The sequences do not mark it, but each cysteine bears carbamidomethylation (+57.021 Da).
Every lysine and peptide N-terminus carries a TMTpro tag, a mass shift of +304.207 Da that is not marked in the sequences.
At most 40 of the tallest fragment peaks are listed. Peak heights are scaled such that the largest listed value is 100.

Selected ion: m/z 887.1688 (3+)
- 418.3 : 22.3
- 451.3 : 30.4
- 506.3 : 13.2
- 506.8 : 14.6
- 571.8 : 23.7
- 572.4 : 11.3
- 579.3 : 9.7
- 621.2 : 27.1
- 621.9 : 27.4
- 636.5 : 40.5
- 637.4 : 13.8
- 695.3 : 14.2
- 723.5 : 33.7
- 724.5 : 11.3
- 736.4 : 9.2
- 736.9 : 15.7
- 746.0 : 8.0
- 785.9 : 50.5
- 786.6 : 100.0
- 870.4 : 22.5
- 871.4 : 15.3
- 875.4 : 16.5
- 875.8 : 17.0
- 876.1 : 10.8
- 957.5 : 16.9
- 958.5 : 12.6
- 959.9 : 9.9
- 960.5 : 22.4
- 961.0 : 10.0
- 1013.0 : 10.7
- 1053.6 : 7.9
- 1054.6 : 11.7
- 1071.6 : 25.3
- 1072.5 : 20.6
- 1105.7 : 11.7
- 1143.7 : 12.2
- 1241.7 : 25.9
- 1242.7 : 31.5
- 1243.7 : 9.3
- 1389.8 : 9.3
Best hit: IPQEVTGLVFTVNSFSGQK
Estimated probability: 99%
Mods: only the fixed ones; Explained intensity: 53%; Observed mass: 2658.485 Da; Stretches of unproven order: P2-L8, T11-V12
Fragment matches:
- 418.3 : 22.3 [b1]
- 451.3 : 30.4 [y1]
- 506.3 : 13.2 [unknown]
- 506.8 : 14.6 [unknown]
- 571.8 : 23.7 [b8^2]
- 572.4 : 11.3 [unknown]
- 579.3 : 9.7 [y2]
- 621.2 : 27.1 [b9^2]
- 621.9 : 27.4 [unknown]
- 636.5 : 40.5 [y3 or y9^2]
- 637.4 : 13.8 [unknown]
- 695.3 : 14.2 [b10^2]
- 723.5 : 33.7 [y4]
- 724.5 : 11.3 [y4 isotope]
- 736.4 : 9.2 [b11-H2O^2]
- 736.9 : 15.7 [unknown]
- 746.0 : 8.0 [unknown]
- 785.9 : 50.5 [b12-H2O^2]
- 786.6 : 100.0 [unknown]
- 870.4 : 22.5 [y5]
- 871.4 : 15.3 [unknown]
- 875.4 : 16.5 [unknown]
- 875.8 : 17.0 [unknown]
- 876.1 : 10.8 [unknown]
- 957.5 : 16.9 [y6]
- 958.5 : 12.6 [y6 isotope]
- 959.9 : 9.9 [unknown]
- 960.5 : 22.4 [unknown]
- 961.0 : 10.0 [unknown]
- 1013.0 : 10.7 [b16^2]
- 1053.6 : 7.9 [y7-H2O]
- 1054.6 : 11.7 [y7-NH3]
- 1071.6 : 25.3 [y7]
- 1072.5 : 20.6 [y7 isotope]
- 1105.7 : 11.7 [unknown]
- 1143.7 : 12.2 [unknown]
- 1241.7 : 25.9 [b9]
- 1242.7 : 31.5 [unknown]
- 1243.7 : 9.3 [unknown]
- 1389.8 : 9.3 [unknown]

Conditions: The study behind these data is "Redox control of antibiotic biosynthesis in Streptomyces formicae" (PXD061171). Species sampled: Streptomyces formicae. Recorded for this sample: material: whole-cell biomass; medium: SFM agar; time: 5 days growth. The digesting enzyme was trypsin. Recorded with CID fragmentation (instrument: Orbitrap Eclipse). Expect fragment mass errors of up to 0.5 m/z.